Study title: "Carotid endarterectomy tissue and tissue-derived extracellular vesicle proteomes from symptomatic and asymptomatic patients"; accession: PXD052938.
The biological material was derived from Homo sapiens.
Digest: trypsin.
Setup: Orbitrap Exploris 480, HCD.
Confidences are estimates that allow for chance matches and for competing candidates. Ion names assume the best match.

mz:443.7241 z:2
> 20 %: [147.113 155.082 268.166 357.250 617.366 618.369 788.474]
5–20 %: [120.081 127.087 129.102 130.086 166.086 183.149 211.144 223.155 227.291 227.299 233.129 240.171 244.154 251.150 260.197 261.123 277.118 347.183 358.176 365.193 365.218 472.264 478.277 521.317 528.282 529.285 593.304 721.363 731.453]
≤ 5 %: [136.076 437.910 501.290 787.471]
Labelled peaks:
- y1+, 166.086
- b2+, 251.150
- b3+, 365.193
- b4+, 478.277
- b5+, 593.304
- b6+, 721.363
- y2-NH3+, 277.118
- b3-H2O+, 347.183
- a2+, 223.155
- F immonium, 120.081
ID: HINIDQF, probability 98%
Chemical formula: C40H59N11O12 | Precursor error: -0.9 ppm | Bond coverage: 5 of 6 | Protein match: Apolipoprotein B-100 (APOB, P04114) | Residues: 2101-2107 | Peptide ends: one end was not made by the enzyme